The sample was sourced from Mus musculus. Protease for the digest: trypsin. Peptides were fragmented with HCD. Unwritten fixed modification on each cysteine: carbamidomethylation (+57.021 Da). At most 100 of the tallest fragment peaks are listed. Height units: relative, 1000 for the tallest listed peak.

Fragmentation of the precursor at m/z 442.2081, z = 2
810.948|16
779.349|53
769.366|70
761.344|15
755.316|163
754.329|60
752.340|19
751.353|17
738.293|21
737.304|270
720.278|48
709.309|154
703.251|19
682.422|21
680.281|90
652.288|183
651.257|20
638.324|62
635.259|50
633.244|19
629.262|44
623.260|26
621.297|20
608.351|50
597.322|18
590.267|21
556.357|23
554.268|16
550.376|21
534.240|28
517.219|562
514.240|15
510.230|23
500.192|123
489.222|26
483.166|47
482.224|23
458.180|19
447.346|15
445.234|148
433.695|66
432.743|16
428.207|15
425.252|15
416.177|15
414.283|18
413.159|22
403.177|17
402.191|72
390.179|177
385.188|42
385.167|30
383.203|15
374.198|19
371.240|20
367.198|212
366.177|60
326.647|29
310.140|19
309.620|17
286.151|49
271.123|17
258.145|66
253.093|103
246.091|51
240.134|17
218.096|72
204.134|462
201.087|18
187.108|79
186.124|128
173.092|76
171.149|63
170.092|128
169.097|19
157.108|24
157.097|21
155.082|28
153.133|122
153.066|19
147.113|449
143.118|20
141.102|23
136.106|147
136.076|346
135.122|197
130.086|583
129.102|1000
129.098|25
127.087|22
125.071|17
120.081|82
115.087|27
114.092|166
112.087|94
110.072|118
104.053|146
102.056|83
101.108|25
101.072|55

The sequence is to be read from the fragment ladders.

The neutral mass calculated from the precursor m/z 442.2081 and charge 2+ is 882.402 Da.

y ions in order from the C-terminus, measured from water plus a proton (19.018):
y1 147.113: +128.095 = K
y2 204.134: +57.021 = G
y3 367.198: +163.064 = Y
y4 482.224: +115.026 = D
y5 638.324: +156.100 = R
y6 769.366: +131.042 = M
Subtracting the last y ion from MH+: 114.04 = N

b series read N-terminus first; origin at a proton (1.007):
b2 246.091: +245.084 = possibly M + N
b3 402.191: +156.100 = R
b4 517.219: +115.028 = D
b5 680.281: +163.062 = Y
b6 737.304: +57.023 = G
Step from the final b ion to the whole peptide (MH+ - H2O): 128.09 = K

The peptide in the match is NMRDYGK, at 882.402 Da by calculation.

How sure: 0.99
What each peak is:
147.113  y1
204.134  y2
367.198  y3
482.224  y4
638.324  y5
769.366  y6
385.188  y6++
246.091  b2
402.191  b3
517.219  b4
680.281  b5
737.304  b6
129.102  y1-H2O
130.086  y1-NH3
186.124  y2-H2O
187.108  y2-NH3
621.297  y5-NH3
751.353  y6-H2O
752.340  y6-NH3
385.167  b3-NH3
500.192  b4-NH3
720.278  b6-NH3
218.096  a2
374.198  a3
489.222  a4
652.288  a5
709.309  a6
433.695  p-NH3++
403.177  int MRD
101.108  Imm-K
104.053  Imm-M
112.087  Imm-R-NH3
136.076  Imm-Y